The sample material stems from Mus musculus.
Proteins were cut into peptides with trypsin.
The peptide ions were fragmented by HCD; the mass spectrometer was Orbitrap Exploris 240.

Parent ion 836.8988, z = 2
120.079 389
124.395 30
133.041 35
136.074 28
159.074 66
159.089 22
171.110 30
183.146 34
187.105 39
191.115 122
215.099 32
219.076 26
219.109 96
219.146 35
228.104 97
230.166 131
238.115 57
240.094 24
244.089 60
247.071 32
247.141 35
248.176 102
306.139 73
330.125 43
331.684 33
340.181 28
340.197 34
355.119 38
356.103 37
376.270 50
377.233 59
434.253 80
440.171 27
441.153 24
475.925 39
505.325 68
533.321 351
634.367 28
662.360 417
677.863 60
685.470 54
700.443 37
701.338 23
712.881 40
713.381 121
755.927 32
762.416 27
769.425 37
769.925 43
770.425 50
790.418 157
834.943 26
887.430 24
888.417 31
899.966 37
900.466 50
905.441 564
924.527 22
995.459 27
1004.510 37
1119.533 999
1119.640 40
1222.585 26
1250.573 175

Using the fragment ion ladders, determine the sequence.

With a charge of 2+, the precursor at m/z 836.8988 amounts to 1671.783 Da as a neutral molecule.

b ladder as read from the N-terminus, with a proton (1.007) as the base:
b1 377.233: +376.226 = F with the terminal +229.16
b2 434.253: +57.020 = G
b3 533.321: +99.068 = V
b4 662.360: +129.039 = E
b5 790.418: +128.058 = Q
b6 905.441: +115.023 = D
b7 1004.510: +99.069 = V
b8 1119.533: +115.023 = D
b9 1250.573: +131.040 = M
Difference between MH+ less water and the last b ion: 404.21 = an unresolved gap

So far the sequence reads [TMT6plex]-FGVEQDVDM[404.21], with masses in place of the unread parts.

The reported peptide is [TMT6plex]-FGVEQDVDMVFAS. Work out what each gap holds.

404.21: VFAS, 404.206 by calculation
Total: 1671.802 Da calculated, 1671.783 Da from the precursor.

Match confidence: 99%
Fragment assignments: [(120.079, "imm F"), (159.074, "y2-H2O"), (187.105, "DV-CO internal"), (191.115, "FA-CO internal"), (215.099, "DV internal"), (219.076, "DM-CO internal"), (219.109, "FA internal"), (219.146, "VF-CO internal"), (230.166, "whole tag"), (244.089, "QD internal"), (247.071, "DM internal"), (247.141, "VF internal"), (306.139, "y3-H2O"), (330.125, "DVD internal"), (377.233, "b1"), (434.253, "b2"), (505.325, "a3"), (533.321, "b3"), (634.367, "a4"), (662.360, "b4"), (790.418, "b5"), (887.430, "b6-H2O"), (888.417, "b6-NH3"), (905.441, "b6"), (1004.510, "b7"), (1119.533, "b8"), (1222.585, "a9"), (1250.573, "b9")]